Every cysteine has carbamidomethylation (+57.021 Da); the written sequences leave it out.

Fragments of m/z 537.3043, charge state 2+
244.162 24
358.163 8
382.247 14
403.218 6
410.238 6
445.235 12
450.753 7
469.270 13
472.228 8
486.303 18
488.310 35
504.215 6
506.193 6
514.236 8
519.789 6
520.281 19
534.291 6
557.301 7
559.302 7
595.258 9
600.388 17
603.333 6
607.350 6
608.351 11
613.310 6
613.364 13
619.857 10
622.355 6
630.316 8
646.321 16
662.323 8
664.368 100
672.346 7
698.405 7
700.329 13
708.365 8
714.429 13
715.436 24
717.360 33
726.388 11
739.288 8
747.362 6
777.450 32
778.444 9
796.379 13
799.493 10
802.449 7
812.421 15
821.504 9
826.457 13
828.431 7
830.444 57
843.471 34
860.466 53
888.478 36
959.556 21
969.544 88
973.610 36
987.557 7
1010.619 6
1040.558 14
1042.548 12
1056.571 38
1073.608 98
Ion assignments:
244.162 y2
607.350 y5
664.368 y6
777.450 y7
959.556 y9
410.238 b4
630.316 b6
717.360 b7
830.444 b8
843.471 y8-NH3
613.310 b6-NH3
700.329 b7-NH3
812.421 b8-H2O
382.247 a4
802.449 a8
Plausible peptides:
1. NVT[Dehydrated]LGYSLPK 0.90
Formula: C50H80N12O14; Monoisotopic mass: 1072.5917 Da; Precursor error: +2.2 ppm; Intensity explained: 32%; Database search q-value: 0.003; Precursor neutral mass: 1072.594 Da; Residues whose order the peaks leave open: V2-T3, P9-K10

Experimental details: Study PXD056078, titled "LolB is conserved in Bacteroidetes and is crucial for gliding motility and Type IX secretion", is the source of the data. This sample is of Flavobacterium johnsoniae origin. Digestion: trypsin. Note that the instrument was timsTOF Pro.